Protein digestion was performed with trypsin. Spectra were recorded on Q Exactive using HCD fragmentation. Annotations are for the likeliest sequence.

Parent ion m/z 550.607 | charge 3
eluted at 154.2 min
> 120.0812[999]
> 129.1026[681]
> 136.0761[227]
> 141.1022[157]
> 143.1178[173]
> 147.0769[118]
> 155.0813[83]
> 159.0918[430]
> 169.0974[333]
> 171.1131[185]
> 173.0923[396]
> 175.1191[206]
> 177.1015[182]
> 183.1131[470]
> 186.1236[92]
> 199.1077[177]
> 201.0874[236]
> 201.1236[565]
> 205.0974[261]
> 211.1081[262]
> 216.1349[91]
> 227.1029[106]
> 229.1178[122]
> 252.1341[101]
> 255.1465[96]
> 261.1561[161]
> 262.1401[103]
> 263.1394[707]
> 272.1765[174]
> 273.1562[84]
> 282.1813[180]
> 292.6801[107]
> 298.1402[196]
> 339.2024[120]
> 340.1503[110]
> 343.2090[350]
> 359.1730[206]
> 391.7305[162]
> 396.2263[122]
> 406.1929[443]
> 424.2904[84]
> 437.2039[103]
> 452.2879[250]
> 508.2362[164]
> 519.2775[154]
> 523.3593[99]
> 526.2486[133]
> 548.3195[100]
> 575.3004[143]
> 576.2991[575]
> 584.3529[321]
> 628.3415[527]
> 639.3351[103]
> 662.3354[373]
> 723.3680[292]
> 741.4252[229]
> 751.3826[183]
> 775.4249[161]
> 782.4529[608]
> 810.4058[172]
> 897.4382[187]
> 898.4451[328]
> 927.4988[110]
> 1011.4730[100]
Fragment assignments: 120.0812 = immonium F, 576.2991 = y6, 201.1236 = a2, 406.1929 = y4, 723.3680 = y7, 211.1081 = b2-H2O, 298.1402 = internal EPA, 897.4382 = y9, 282.1813 = internal PAL, 810.4058 = y8, 508.2362 = b5-H2O, 519.2775 = y5, 526.2486 = b5, 396.2263 = internal PALN, 229.1178 = b2, 340.1503 = b3-H2O, 437.2039 = b4-H2O, 262.1401 = y2, 639.3351 = b6, 1011.4730 = y10, 255.1465 = internal GSK-H2O, 273.1562 = internal GSK
Call: EVEPALNSSFGLGSKD, 0.99
Modified residues: none; Chemical formula: C71H112N18O27; Monoisotopic mass: 1648.7944 Da; Share of listed intensity explained: 34%; Cleavages seen: 10 of 15; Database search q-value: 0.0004; Order taken from the database: E1-V2, E3-A5, G13-S14, K15-D16